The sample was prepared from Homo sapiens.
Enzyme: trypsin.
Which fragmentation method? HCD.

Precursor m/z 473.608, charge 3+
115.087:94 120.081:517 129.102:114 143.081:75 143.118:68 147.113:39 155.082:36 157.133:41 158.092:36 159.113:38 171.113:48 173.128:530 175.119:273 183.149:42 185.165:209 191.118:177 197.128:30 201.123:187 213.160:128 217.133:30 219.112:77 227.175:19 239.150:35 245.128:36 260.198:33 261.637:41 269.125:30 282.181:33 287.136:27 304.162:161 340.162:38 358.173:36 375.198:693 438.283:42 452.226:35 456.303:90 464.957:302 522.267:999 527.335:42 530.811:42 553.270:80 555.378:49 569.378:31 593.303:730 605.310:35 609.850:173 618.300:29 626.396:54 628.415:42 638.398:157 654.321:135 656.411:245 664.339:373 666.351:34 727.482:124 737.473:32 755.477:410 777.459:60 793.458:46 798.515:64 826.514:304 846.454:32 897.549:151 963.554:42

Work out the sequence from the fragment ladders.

The 3+ precursor at m/z 473.608 corresponds to a neutral mass of 1417.802 Da.

Stepping through the y ions from the C-terminus, beginning from water plus a proton (19.018):
y1 175.119: +156.101 = R
y2 304.162: +129.043 = E
y3 375.198: +71.036 = A
y4 522.267: +147.069 = F
y5 593.303: +71.036 = A
y6 664.339: +71.036 = A
Step from the last y ion to MH+: 754.47 = a stretch that the mass alone does not identify

Take a proton (1.007) as the start and read the b series from the N-terminus:
b2 201.123: +200.116 = a gap that fits L/I + S, or T + V (order open)
b? 569.378: +368.255 = a stretch that the mass alone does not identify
b? 656.411: +87.033 = S
b? 755.477: +99.066 = V
b? 826.514: +71.037 = A
b? 897.549: +71.035 = A

From these steps alone: [gap 200.116][gap 368.255]SVAAFAER.

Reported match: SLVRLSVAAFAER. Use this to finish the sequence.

The gap of 200.116 is SL, calculated 200.116.
The gap of 368.255 is VRL, calculated 368.254.
Peptide mass: 1417.804 Da (calculated).

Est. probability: 0.99
Labelled peaks:
522.267: y4
593.303: y5
375.198: y3
173.128: a2
120.081: Imm-F
755.477: b7
664.339: y6
826.514: b8
175.119: y1
656.411: b6
185.165: internal-LV-CO
201.123: b2
191.118: internal-AF-CO
609.850: y11^2
304.162: y2
638.398: b6-H2O
897.549: b9
213.160: internal-LV
727.482: a7
115.087: internal-AA-CO
219.112: internal-AF
143.081: internal-AA
143.118: internal-VA-CO
798.515: a8
171.113: internal-VA
438.283: b4-H2O
628.415: a6
261.637: y4^2
358.173: y3-NH3
158.092: y1-NH3
282.181: b3-H2O
737.473: b7-H2O
569.378: b5
287.136: y2-NH3